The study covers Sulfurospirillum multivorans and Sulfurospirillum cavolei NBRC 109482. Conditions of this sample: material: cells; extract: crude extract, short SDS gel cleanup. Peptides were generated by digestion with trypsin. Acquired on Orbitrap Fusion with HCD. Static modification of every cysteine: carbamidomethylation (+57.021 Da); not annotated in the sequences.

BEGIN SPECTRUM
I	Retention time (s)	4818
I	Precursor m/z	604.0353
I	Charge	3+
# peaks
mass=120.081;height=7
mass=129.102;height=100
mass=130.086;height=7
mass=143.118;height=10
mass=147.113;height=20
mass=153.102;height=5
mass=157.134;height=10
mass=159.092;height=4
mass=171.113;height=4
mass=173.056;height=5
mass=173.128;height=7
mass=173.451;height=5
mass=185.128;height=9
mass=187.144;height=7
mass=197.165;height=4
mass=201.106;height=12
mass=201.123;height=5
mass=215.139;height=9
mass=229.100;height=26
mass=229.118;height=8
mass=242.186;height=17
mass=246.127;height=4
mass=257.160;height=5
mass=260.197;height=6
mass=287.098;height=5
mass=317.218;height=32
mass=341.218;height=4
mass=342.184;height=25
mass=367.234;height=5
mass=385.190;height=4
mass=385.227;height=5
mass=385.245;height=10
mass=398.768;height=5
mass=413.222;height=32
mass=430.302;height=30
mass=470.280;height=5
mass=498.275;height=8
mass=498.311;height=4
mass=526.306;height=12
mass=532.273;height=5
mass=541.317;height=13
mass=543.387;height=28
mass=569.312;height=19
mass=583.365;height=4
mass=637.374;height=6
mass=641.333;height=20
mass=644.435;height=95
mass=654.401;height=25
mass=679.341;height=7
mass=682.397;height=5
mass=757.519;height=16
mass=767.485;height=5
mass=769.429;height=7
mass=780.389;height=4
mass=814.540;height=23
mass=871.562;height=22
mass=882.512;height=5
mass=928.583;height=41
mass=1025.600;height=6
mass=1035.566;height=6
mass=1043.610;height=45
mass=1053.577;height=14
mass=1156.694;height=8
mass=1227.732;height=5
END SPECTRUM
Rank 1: IKPMLALDGGGLTLLGIK 0.99
Modifications: none; Elemental formula: C83H148N20O22S; Calculated monoisotopic mass: 1809.0798 Da; Mass error: +2.4 ppm; Intensity explained: 86%; Backbone bonds with an ion: 15 of 17; Observed mass: 1809.084 Da
Labelled peaks:
129.102 y1-H2O
130.086 y1-NH3
143.118 internal-GL-CO
147.113 y1
157.134 internal-LA-CO
171.113 internal-GL
173.056 internal-DG
185.128 internal-LA
187.144 internal-LT-CO
201.106 internal-PM-CO
201.123 internal-LD-CO
215.139 internal-LT
229.100 internal-PM
229.118 internal-LD
242.186 b2
260.197 y2
287.098 internal-DGGG
317.218 y3
342.184 internal-PML
385.245 internal-GLTL
398.768 y8-H2O++
413.222 internal-PMLA
430.302 y4
470.280 b4
526.306 internal-PMLAL
543.387 y5
583.365 b5
637.374 b6-NH3
641.333 internal-PMLALD
644.435 y6
654.401 b6
757.519 y7
767.485 b7
814.540 y8
871.562 y9
882.512 b8
928.583 y10
1025.600 y11-H2O
1035.566 b11-H2O
1043.610 y11
1053.577 b11
1156.694 y12
1227.732 y13